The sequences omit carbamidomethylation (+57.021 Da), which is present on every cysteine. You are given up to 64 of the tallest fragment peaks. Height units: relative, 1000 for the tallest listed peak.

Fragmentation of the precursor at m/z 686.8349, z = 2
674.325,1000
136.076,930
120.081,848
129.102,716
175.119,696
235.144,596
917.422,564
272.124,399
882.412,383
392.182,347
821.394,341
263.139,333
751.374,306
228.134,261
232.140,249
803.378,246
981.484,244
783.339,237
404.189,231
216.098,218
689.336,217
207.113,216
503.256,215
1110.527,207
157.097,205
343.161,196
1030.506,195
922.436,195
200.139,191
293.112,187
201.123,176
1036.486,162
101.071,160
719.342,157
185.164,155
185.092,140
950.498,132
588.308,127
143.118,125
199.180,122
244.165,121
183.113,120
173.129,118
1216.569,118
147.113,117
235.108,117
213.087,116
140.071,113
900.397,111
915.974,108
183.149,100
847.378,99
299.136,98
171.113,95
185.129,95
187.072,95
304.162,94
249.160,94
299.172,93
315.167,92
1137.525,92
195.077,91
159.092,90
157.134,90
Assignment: VYEVMYQLDGR
Certainty: high, 99%
Alternative assignments: none in contention
Elemental formula: C61H93N15O19S
Calculated mass: 1371.6493 Da
Cleavages seen: 7 of 10
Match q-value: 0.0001
Observed mass: 1371.655 Da
Stretches of unproven order: V1-Y2, Q7-D9
Assignments:
101.071 → imm Q
136.076 → imm Y
175.119 → y1
232.140 → y2
235.144 → a2
263.139 → b2
392.182 → b3
588.308 → y5
751.374 → y6
882.412 → y7
981.484 → y8
1110.527 → y9
Likely interfering peptide: FSTNTFPSWER, charge 2, m/z 686.32; its peaks: b2 235.108, y2 304.162, y5 674.325, y6 821.394, y7 922.436, y8 1036.486

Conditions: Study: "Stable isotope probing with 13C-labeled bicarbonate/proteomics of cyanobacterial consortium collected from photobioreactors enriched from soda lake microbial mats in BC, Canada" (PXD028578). Sample conditions: organism: cyanobacterial consortium (Candidatus Phormidium alkaliphilum with heterotrophic bacteria); material: cell pellet; treatment: 13C-bicarbonate (2% 13C); setting: stirred photobioreactor, 16:8 h light:dark. Protease: trypsin. Spectra were acquired by HCD fragmentation; the instrument was Q Exactive.